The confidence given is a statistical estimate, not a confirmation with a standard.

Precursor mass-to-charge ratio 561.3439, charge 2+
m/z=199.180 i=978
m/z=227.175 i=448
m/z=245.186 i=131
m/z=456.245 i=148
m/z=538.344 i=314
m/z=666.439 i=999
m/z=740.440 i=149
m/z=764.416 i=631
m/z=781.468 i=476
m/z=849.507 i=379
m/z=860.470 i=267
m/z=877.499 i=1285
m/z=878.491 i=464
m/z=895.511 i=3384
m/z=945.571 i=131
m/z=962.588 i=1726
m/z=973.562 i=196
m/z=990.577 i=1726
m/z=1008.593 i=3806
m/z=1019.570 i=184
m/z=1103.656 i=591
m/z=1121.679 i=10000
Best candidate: ILNDKRHIL (0.99)
Mods: none
Chemical formula: C50H88N16O13
Precursor mass error: +1.4 ppm
Explained intensity: 95%
Cleavages seen: 8 of 8
Protein match: WD repeat-containing protein 48 (WDR48, Q8TAF3)
Residues: 368-376
Protein's organism: Homo sapiens
Order not fixed by the main ion series: none
Annotated peaks:
1121.679 → parent
1008.593 → y_8
895.511 → y_7
962.588 → a_8
990.577 → b_8
877.499 → b_7
666.439 → y_5
199.180 → a_2
781.468 → y_6
878.491 → y_7-17
227.175 → b_2
849.507 → a_7
538.344 → y_4
860.470 → b_7-17
973.562 → b_8-17
740.440 → b_6
456.245 → b_4
245.186 → y_2

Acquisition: Biological source: Homo sapiens. Sample conditions: strain: C1R.B*07:02; material: B-lymphoblastoid cells; genotype: transfected with HLA-B*07:02; treatment: uninfected; extract: HLA class I peptides immunopurified with W6/32 antibody; fraction: pool 5. These peptides were analyzed without prior protease digestion. Run on Q Exactive.